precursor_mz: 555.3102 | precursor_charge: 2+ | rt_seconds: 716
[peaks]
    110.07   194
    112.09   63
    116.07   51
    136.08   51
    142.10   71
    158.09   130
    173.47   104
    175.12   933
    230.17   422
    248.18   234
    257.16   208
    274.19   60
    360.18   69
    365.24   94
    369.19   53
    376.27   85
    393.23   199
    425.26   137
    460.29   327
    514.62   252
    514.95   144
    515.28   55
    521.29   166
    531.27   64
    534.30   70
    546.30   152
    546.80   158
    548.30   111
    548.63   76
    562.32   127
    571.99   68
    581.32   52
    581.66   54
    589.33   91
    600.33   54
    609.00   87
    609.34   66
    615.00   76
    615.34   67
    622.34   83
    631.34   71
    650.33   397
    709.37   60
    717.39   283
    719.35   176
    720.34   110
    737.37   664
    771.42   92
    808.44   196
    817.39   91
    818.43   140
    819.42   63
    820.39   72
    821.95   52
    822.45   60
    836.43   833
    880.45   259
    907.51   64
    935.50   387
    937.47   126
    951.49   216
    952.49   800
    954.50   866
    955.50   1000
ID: [TMT6plex]-YQESVVR - 99%
Mods: a TMT 6/10/11-plex tag on the N-terminus
Molecular formula: C46[13C]4H81N12[15N]O15
Mass error: -1.9 ppm
Matched intensity: 51%
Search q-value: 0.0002
Protein's organism: Chaetomium thermophilum
Precursor neutral mass: 1108.606 Da
Annotation: 175.12 y1 | 836.43 b5 | 737.37 b4 | 230.17 whole tag | 650.33 b3 | 935.50 b6 | 460.29 y4 | 717.39 y6 | 257.16 y2-17 | 393.23 b1 | 808.44 a5 | 719.35 b4-18 | 521.29 b2 | 546.80 precursor-17(2+) | 546.30 precursor-18(2+) | 818.43 b5-18 | 158.09 y1-17 | 720.34 b4-17 | 365.24 a1 | 589.33 y5 | 622.34 a3 | 907.51 a6 | 112.09 R-17 immonium | 709.37 a4 | 274.19 y2 | 136.08 Y immonium

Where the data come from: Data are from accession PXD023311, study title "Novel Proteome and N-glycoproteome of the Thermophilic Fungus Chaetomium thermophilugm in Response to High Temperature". Taxonomy: Thermochaetoides thermophila. Conditions of this sample: strain: CGMCC 3.17990; material: mycelium; medium: CCM medium; time: 3 days growth; temperature: 30, 50 and 55 °C mixed in one TMT set; fraction: 14. Proteins were cut into peptides with trypsin. Note that the data were acquired on Q Exactive Plus with HCD fragmentation.